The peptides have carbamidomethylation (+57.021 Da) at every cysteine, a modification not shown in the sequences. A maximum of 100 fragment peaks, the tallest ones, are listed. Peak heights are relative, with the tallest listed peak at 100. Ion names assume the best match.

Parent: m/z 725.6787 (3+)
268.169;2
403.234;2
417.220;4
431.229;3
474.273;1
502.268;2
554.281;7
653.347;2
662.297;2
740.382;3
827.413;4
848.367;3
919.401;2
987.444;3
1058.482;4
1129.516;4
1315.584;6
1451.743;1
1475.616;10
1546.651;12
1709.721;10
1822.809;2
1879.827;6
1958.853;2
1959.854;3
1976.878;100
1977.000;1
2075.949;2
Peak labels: y4 (417.220), int PGLY (431.229), int PGLYA (502.268), y5 (554.281), y6 (653.347), int PGLYAC (662.297), y7 (740.382), y8 (827.413), y9 (987.444), y10 (1058.482), y11 (1129.516), y13 (1315.584), y14 (1475.616), y15 (1546.651), y16 (1709.721), y17 (1822.809), y18 (1879.827), y19-H2O (1958.853), y19-NH3 (1959.854), y19 (1976.878), y20 (2075.949)
Interpretation: VVPGLYACGEAACSSVHGANR - 99%
Elemental formula: C90H143N29O30S2
Precursor error: +6.7 ppm
Matched intensity: 93%
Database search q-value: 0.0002
Observed mass: 2174.014 Da

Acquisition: The proteins underwent trypsin digestion. The instrument was timsTOF Pro.